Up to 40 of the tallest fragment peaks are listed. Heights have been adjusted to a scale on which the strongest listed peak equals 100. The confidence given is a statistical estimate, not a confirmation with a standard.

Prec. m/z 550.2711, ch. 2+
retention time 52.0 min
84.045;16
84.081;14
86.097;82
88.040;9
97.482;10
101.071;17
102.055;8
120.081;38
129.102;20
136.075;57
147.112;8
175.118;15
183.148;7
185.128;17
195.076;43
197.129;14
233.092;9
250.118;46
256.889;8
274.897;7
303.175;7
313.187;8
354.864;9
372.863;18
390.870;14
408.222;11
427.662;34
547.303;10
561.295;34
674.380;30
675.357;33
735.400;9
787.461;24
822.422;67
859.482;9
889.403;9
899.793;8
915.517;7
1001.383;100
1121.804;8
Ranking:
- NYFQLC[Carbamidomethyl]VR | almost certain
Calculated mass: 1098.5280 Da | Precursor error: -0.4 ppm | Bonds covered: 4 of 7 | Residues the ladder does not order: N1-Y2, L5-V7
Annotation: 175.118 -> y(1); 547.303 -> y(4); 675.357 -> y(5); 822.422 -> y(6); 250.118 -> a(2); 84.045 -> immonium Q-NH3; 86.097 -> immonium L/I; 101.071 -> immonium Q; 120.081 -> immonium F; 136.075 -> immonium Y

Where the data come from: The biological material was derived from Paramecium tetraurelia. Proximity-labelled proteins separated in gel; plugs destained, reduced (DTT), alkylated (IAA), trypsin digested, ZipTip desalted; nano-LC C18 98-min gradient on Q Exactive Plus, positive mode, Top20 HCD DDA. Enzyme: trypsin.